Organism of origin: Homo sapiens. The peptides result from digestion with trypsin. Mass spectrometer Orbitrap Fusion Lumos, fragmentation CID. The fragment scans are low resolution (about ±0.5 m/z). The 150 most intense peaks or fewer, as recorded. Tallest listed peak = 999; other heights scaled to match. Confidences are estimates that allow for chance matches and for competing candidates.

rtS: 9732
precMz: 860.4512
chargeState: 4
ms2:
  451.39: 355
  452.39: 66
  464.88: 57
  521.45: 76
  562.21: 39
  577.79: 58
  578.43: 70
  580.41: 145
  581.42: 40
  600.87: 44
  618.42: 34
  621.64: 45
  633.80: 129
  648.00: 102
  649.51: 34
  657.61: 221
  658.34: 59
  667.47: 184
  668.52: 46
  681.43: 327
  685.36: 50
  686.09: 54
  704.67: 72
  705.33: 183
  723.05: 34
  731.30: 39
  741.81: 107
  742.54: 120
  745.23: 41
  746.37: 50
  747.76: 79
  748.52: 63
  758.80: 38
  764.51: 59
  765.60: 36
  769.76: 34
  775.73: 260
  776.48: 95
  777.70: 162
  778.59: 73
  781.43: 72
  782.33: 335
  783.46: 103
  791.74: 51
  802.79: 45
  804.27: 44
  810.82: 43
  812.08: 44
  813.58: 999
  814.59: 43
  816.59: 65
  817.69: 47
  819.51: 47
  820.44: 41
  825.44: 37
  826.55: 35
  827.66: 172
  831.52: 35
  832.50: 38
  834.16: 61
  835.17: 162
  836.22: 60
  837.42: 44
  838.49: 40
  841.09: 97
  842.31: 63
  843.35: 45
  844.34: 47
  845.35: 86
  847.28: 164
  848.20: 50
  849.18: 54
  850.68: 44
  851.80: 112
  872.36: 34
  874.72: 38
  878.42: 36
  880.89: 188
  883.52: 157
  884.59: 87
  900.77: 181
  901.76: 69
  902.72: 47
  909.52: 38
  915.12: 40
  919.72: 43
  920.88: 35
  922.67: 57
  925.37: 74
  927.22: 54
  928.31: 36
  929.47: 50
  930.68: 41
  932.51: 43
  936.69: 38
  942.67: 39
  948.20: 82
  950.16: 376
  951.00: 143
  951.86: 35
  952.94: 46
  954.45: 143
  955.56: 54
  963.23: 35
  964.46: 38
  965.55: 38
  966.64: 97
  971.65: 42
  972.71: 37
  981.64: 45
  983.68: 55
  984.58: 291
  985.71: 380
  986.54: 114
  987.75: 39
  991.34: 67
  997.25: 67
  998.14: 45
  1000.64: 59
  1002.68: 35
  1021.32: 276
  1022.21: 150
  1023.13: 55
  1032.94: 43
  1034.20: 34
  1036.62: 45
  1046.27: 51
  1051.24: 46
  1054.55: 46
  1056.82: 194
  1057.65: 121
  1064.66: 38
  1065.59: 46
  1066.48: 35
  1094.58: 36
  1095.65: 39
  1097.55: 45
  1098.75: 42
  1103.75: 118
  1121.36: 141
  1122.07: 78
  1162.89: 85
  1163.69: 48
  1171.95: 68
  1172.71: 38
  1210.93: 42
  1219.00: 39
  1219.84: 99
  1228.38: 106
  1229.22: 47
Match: [+304.2071]-DLEEHIISAGLADMVAAAETITTDSEK[+304.2071], near certain
Elemental formula: C135[13C]14H246N32[15N]4O53S
Monoisotopic mass: 3437.7733 Da
Error: +0.7 ppm
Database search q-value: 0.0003
Organism: Homo sapiens
Order not shown by the fragments: D1-A12, T20-I21
Assignments: {"451.39": "y1", "580.41": "y2", "667.47": "y3", "782.33": "y4", "883.52": "y5", "984.58": "y6", "777.70": "b12++", "835.17": "b13++", "900.77": "b14++", "950.16": "b15++", "985.71": "b16++", "1021.32": "b17++", "1056.82": "b18++", "1121.36": "b19++", "1228.38": "b21++", "1162.89": "b20-H2O++", "452.39": "y1 13C", "581.42": "y2 13C", "668.52": "y3 13C", "783.46": "y4 13C", "884.59": "y5 13C"}